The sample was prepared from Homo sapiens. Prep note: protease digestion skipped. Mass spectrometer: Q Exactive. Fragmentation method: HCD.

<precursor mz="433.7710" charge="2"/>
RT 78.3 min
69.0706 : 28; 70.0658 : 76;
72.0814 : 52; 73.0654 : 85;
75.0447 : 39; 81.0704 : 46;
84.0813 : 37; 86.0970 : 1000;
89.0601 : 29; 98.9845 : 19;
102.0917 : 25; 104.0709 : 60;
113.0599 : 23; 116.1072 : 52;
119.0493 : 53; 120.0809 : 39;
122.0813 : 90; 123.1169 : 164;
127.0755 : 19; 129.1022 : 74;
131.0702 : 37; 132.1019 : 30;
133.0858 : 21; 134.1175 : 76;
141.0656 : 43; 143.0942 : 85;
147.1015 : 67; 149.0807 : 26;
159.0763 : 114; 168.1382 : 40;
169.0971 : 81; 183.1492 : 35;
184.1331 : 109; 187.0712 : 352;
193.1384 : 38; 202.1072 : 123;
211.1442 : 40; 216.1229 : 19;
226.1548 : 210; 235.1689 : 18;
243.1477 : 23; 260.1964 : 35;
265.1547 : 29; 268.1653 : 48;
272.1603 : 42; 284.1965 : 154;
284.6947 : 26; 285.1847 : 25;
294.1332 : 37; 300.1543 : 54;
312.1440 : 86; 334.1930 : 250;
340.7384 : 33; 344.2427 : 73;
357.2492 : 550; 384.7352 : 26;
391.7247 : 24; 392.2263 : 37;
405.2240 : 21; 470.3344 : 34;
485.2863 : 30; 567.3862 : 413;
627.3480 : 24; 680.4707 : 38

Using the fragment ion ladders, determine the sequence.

For the precursor at m/z 433.7710 in charge state 2+, the neutral mass is 865.527 Da.

y ions read from the C-terminal end; the starting point is water plus a proton (19.018):
y1 132.1019: +113.0841 = L/I
y2 260.1964: +128.0945 = K
y3 357.2492: +97.0528 = P
y4 470.3344: +113.0852 = L/I
y5 567.3862: +97.0518 = P
y6 680.4707: +113.0845 = L/I
Final y -> MH+: 186.06 = perhaps W, or A + D, or E + G (order unknown)

The b series is read from the N-terminus and starts from a proton (1.007):
b(n) 187.0712: +186.0639 = perhaps W, or A + D, or E + G (order unknown)
b(n) 300.1543: +113.0831 = L/I

Sequence with mass gaps: <186.0639>LPLPKL. Any L could be I.

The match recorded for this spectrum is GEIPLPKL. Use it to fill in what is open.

- GE: calculated 186.064, observed 186.0639
Peptide mass: 865.527 Da (calculated).

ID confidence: 99%
Labelled peaks:
y1+: 132.1019
y2+: 260.1964
y3+: 357.2492
y4+: 470.3344
y5+: 567.3862
y5++: 284.1965
y6+: 680.4707
y6++: 340.7384
b2+: 187.0712
b3+: 300.1543
a2+: 159.0763
a3+: 272.1603
IP-CO internal: 183.1492
IP internal: 211.1442
PK internal: 226.1548
imm. P: 70.0658
imm. K-NH3: 84.0813
imm. L/I: 86.0970